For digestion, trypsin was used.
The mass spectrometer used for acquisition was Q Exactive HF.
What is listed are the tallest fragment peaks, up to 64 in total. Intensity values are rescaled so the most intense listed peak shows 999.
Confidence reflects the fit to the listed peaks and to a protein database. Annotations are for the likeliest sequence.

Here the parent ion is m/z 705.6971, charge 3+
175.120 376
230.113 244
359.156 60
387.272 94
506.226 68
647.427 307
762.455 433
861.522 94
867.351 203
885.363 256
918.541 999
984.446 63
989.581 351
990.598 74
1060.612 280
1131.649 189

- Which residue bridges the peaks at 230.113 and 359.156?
  Gap: 129.043 | Match: glutamate (E) | Residue mass: 129.043

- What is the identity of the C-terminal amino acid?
  R (arginine).

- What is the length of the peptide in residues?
  It has 19 residues.

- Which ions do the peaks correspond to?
  175.12 → y1 +R
387.27 → y3 +VI
647.43 → y5 +LF
762.46 → y6 +D
861.52 → y7 +V
918.54 → y8 +G
989.58 → y9 +A
1060.61 → y10 +A
1131.65 → y11 +A
230.11 → b2 +TQ
359.16 → b3 +E
506.23 → b4 +F
885.36 → b7 +YDT
984.45 → b8 +V
867.35 → b7-H2O

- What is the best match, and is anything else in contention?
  {"TQEFYDTVAAAGVDLFVIR": 0.99}

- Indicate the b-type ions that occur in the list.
  b2, b3, b4, b7 and b8.

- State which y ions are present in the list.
  y1, y3, y5, y6, y7, y8, y9, y10 and y11.